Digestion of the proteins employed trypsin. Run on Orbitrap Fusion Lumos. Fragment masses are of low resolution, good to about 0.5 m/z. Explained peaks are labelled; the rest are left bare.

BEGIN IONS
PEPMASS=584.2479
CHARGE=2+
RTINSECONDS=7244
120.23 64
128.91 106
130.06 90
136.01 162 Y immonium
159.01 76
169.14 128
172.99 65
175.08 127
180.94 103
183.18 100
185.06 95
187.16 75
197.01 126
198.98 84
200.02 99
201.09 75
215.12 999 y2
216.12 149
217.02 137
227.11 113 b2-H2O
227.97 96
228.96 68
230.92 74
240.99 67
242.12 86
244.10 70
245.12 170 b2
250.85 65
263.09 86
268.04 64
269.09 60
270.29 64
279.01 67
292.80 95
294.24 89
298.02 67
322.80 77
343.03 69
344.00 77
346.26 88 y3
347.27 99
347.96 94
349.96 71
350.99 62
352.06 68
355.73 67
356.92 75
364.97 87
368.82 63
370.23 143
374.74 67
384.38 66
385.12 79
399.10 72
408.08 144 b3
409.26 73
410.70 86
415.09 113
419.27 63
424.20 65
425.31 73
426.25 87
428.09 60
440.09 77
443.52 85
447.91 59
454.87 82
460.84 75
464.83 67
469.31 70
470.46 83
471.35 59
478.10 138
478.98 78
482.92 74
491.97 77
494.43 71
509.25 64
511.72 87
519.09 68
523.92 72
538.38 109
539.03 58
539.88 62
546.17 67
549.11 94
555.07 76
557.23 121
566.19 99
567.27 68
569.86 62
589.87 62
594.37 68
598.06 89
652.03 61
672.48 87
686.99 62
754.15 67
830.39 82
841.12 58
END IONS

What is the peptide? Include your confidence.
DEYDEVAMPV - 0.98